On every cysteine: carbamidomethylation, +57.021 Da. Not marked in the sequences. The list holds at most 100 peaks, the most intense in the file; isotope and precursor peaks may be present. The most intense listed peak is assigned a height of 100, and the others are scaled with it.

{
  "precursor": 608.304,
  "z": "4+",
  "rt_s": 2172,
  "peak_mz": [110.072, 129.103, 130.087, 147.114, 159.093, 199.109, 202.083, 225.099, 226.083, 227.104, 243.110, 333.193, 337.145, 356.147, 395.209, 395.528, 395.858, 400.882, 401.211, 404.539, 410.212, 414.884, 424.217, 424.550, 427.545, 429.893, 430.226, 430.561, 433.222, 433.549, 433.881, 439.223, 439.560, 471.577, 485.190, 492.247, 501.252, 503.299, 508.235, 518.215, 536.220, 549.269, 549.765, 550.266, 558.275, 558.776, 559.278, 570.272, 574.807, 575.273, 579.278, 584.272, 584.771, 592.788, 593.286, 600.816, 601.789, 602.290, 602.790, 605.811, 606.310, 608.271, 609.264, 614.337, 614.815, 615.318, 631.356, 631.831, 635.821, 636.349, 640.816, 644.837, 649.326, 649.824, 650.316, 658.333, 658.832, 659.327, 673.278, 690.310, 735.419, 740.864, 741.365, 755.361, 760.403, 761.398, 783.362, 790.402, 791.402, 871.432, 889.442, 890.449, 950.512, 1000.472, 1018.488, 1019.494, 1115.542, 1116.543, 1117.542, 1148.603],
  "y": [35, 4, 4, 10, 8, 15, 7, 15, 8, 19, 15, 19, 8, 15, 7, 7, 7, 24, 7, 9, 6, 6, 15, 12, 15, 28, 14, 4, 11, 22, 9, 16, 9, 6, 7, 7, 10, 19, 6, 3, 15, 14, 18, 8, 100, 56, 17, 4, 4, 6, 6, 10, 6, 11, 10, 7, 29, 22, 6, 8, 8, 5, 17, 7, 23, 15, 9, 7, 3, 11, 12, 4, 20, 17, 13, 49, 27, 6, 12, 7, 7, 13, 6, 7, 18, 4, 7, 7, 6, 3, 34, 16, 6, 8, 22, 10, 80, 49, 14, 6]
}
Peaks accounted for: 147.11 [y1 +K]; 333.19 [y2 +W]; 503.30 [y4 +GL]; 631.36 [y5 +Q]; 760.40 [y6 +E]; 889.44 [y7 +E]; 1018.49 [y8 +E]; 601.79 [y10²⁺ +SP]; 225.10 [b2 +HS]; 536.22 [b5 +SSH]; 673.28 [b6 +H]; 337.15 [b6²⁺]; 501.25 [b9²⁺ +KIS]; 1115.54 [b10 +N]; 558.28 [b10²⁺]; 614.82 [b11²⁺ +L]; 410.21 [b11³⁺]; 658.33 [b12²⁺ +S]; 439.22 [b12³⁺]; 471.58 [b13³⁺ +P]; 129.10 [y1-H2O]; 130.09 [y1-NH3]; 614.34 [y5-NH3]; 871.43 [y7-H2O]; 1000.47 [y8-H2O]; 592.79 [y10-H2O²⁺]; 518.22 [b5-H2O]; 783.36 [b7-H2O]; 492.25 [b9-H2O²⁺]; 549.27 [b10-H2O²⁺]; 549.77 [b10-NH3²⁺]; 605.81 [b11-H2O²⁺]; 606.31 [b11-NH3²⁺]; 649.33 [b12-H2O²⁺]; 199.11 [internal-PE-CO]; 202.08 [internal-SN]; 227.10 [internal-PE]; 356.15 [internal-PEE]; 485.19 [internal-PEEE]; 110.07 [imm(H)]; 159.09 [imm(W)]; 439.56 [b12³⁺+i]; 550.27 [b10-NH3²⁺+i]; 558.78 [b10²⁺+i]; 559.28 [b10²⁺+2i]; 593.29 [y10-H2O²⁺+i]; 602.29 [y10²⁺+i]; 602.79 [y10²⁺+2i]; 615.32 [b11²⁺+i]; 649.82 [b12-H2O²⁺+i]; 658.83 [b12²⁺+i]; 890.45 [y7+i]; 1019.49 [y8+i]; 1116.54 [b10+i]; 1117.54 [b10+2i]
Possible peptides:
1. HSSSHHKISNLSPEEEQGLWK [very high]
Modified residues: none | Elemental formula: C105H160N32O35 | Matched intensity: 71% | Protein match: Protein FAM76B (FAM76B, Q5HYJ3) | Location: 182-202 | Species: Homo sapiens | Order taken from the database: H1-S2, S3-H5, K7-S9, G18-L19

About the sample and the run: Organism(s): Homo sapiens. Proteins were proteolysed with trypsin. Note that fragmentation was by HCD.